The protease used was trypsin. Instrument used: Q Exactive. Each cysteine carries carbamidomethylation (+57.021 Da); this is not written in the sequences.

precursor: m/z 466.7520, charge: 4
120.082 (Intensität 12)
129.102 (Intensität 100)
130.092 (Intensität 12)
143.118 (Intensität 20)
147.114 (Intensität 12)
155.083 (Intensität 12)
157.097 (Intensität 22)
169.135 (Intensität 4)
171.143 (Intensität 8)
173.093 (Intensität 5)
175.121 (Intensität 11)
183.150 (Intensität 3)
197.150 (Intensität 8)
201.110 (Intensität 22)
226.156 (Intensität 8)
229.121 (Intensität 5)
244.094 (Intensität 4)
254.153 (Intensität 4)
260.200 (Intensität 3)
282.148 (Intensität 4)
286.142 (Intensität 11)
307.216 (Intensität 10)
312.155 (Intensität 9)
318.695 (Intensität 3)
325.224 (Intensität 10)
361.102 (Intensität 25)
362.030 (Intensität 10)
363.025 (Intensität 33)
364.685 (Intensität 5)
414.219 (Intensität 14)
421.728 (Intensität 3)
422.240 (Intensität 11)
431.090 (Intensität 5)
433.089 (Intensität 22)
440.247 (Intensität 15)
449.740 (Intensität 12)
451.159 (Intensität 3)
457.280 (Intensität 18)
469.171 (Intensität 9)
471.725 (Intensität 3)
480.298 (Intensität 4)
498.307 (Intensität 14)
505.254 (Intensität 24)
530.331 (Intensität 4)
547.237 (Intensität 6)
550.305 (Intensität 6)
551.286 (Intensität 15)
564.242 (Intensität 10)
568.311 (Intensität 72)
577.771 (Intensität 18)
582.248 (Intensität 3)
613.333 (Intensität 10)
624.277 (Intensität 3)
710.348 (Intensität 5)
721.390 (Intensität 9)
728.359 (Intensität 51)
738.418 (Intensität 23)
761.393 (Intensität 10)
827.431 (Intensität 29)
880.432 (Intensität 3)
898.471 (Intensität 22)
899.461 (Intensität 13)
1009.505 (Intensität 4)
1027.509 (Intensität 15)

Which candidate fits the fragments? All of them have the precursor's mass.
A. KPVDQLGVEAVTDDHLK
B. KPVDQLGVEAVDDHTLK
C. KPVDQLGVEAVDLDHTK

Select B (KPVDQLGVEAVDDHTLK).

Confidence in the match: 0.99
Labelled peaks: y1+ at 147.114, y2+ at 260.200, y4+ at 498.307, y5+ at 613.333, y6+ at 728.359, y6++ at 364.685, y7+ at 827.431, y7++ at 414.219, y8+ at 898.471, y8++ at 449.740, y9+ at 1027.509, b2+ at 226.156, b3+ at 325.224, b4+ at 440.247, b5+ at 568.311, b7+ at 738.418, y1-H2O+ at 129.102, y4-H2O+ at 480.298, y6-H2O+ at 710.348, y9-H2O+ at 1009.505, y9-H2O++ at 505.254, y14-H2O++ at 761.393, b3-H2O+ at 307.216, b4-H2O+ at 422.240, b5-H2O+ at 550.305, b5-NH3+ at 551.286, b7-NH3+ at 721.390, internal GV at 157.097, internal VE at 229.121, internal DQ at 244.094, internal GVE at 286.142, internal PVD at 312.155, internal DDHT at 469.171